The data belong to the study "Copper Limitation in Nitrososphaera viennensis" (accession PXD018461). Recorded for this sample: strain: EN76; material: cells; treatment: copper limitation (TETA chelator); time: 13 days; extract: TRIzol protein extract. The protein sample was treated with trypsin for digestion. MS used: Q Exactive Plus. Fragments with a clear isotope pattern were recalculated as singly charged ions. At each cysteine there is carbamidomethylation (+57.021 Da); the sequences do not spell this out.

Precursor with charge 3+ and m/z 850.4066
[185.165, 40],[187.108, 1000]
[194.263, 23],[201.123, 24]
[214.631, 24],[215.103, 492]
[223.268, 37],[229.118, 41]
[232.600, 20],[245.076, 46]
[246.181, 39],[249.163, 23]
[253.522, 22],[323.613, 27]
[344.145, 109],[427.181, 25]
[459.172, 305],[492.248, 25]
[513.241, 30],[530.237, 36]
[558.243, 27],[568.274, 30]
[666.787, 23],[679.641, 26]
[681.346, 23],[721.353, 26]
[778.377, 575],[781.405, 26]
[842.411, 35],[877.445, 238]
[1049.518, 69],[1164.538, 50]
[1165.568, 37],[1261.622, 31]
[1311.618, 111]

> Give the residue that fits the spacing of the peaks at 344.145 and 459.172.
A residue mass of 115.027, that of aspartate (D), matches the observed gap of 115.027.

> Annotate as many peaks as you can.
y2 (246.181); y4 (492.248); y6 (721.353); y7 (778.377); y8 (877.445); y10 (1049.518); y12 (1311.618); b2 (215.103); b3 (344.145); b4 (459.172); b5 (558.243); a2 (187.108); int(VT) (201.123); int(VE) (229.118); int(ED) (245.076)

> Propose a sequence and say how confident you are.
DVEDVTVETHLFDTAVGTQDMVK (confidence 99%)

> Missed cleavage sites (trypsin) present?
No site was missed.